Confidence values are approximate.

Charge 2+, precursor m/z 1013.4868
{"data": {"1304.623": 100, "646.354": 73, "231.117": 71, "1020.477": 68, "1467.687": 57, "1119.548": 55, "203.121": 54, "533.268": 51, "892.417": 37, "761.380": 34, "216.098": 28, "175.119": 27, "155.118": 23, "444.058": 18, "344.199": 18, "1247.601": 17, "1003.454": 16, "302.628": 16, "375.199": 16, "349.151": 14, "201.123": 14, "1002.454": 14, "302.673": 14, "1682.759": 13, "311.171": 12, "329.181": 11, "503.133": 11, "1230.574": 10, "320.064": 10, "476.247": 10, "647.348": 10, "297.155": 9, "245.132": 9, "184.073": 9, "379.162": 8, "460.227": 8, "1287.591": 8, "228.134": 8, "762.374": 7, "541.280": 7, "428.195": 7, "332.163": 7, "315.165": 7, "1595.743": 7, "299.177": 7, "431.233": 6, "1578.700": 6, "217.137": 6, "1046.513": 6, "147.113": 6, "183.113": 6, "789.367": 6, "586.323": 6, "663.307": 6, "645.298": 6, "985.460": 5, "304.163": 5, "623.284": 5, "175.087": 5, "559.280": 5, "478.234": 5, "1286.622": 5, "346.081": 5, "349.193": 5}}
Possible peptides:
- VMLSQYGQVQMDIGTAER [0.99]
Modifications: none
Theoretical neutral mass: 2024.9659 Da
Matched intensity: 79%
Cleavages seen: 16 of 17
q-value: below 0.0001
Protein match: Endophilin B2 (EmuJ_000060900, A0A087VXH4)
Location: 115-132
Taxon: Echinococcus multilocularis
Measured neutral mass: 2024.959 Da
Peak labels:
m/z 175.119: y1
m/z 183.113: internal LS-H2O
m/z 201.123: internal LS
m/z 203.121: a2
m/z 216.098: internal SQ
m/z 217.137: internal ML-CO
m/z 228.134: internal QV
m/z 231.117: b2
m/z 245.132: internal ML
m/z 304.163: y2
m/z 311.171: internal LSQ-H2O
m/z 329.181: internal LSQ
m/z 332.163: internal MLS
m/z 344.199: b3
m/z 349.151: internal QYG
m/z 375.199: y3
m/z 379.162: internal SQY
m/z 431.233: b4
m/z 476.247: y4
m/z 533.268: y5
m/z 541.280: b5-H2O
m/z 646.354: y6
m/z 761.380: y7
m/z 789.367: y14-H2O^2
m/z 892.417: y8
m/z 1002.454: y9-H2O
m/z 1003.454: y9-NH3
m/z 1020.477: y9
m/z 1119.548: y10
m/z 1230.574: y11-NH3
m/z 1247.601: y11
m/z 1286.622: y12-H2O
m/z 1287.591: y12-NH3
m/z 1304.623: y12
m/z 1467.687: y13
m/z 1595.743: y14

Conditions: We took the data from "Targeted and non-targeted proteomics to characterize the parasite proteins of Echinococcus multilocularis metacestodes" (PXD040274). The sample was prepared from Echinococcus multilocularis. Experimental condition: material: metacestode vesicle tissue; method: nanoLC C18, Q Exactive, data-dependent label-free. Proteins were subjected to digestion with trypsin. The fragments were produced by HCD.